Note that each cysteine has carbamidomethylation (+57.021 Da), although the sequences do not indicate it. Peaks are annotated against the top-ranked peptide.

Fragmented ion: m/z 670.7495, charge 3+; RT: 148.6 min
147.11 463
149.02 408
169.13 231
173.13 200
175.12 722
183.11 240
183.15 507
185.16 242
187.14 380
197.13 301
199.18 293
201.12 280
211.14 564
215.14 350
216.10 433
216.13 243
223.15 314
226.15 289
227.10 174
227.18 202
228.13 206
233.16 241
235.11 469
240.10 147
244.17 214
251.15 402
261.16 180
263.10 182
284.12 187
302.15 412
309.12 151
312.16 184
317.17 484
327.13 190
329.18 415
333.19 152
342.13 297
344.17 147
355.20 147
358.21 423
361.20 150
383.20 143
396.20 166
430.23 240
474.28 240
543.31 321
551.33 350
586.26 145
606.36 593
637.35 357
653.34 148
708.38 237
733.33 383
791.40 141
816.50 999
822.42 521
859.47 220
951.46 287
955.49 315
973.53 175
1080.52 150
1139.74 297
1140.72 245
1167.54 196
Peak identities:
- 147.11: y1 +K
- 606.36: y5
- 816.50: y7 +PL
- 215.14: b2 +IT
- 430.23: b4 +SQ
- 543.31: b5 +I
- 201.12: y2-NH3
- 329.18: y3-NH3
- 197.13: b2-H2O
- 187.14: a2
- 358.21: internal PLF
Interpretation: ITSQIISKPIIPLFIQAK (0.90)
Formula: C96H164N22O24; From protein: Alpha-mannosidase (A0A3Q0KLW3); Protein's organism: Schistosoma mansoni

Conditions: The sample was obtained from Schistosoma mansoni. Sample details: material: male head; time: adult, 45 days after mouse infection; sex: male. The peptides come from proteins digested with trypsin.